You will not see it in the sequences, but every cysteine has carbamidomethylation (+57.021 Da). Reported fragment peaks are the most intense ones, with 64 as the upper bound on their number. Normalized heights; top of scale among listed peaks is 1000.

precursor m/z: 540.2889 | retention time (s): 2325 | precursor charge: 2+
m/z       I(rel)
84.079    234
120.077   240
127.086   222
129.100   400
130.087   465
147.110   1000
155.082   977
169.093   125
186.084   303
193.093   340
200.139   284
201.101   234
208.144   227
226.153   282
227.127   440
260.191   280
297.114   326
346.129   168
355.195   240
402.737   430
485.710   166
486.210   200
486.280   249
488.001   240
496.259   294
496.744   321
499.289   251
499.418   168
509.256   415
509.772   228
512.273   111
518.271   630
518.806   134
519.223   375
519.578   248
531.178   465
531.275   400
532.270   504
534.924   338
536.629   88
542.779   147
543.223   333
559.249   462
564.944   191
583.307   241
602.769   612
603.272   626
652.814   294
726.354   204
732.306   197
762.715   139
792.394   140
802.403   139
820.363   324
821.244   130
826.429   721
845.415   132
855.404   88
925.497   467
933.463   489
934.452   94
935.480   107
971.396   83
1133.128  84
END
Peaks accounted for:
127.086	a2
130.087	y1-NH3
147.110	y1
155.082	b2
226.153	a3
355.195	b4
531.275	parent-H2O++
583.307	y5
826.429	y8
925.497	y9
933.463	b10
Plausible peptides: {"GPVTAAETAIK plus a sodium ion in place of a proton (+21.982 Da), site not determined": "probable"}
Source protein: Uncharacterized protein (HFX_5226, I3R9Z8); Residues: 30-40

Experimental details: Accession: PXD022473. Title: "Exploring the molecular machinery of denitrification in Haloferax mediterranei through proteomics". The analysed material came from Haloferax mediterranei ATCC 33500. Sample conditions: strain: R-4 (ATCC 33500); material: membrane fraction (detergent micelles); genotype: wild type; treatment: anaerobic with 50 mM nitrate (denitrifying); time: 6 days anaerobic incubation; medium: 20% salt water with 0.5% yeast extract; extract: Triton X-100 solubilised membrane proteins; method: reversed-phase peptide LC, positive ESI QTOF, Auto MS/MS. The proteins underwent trypsin digestion. Precursor fragmentation: CID.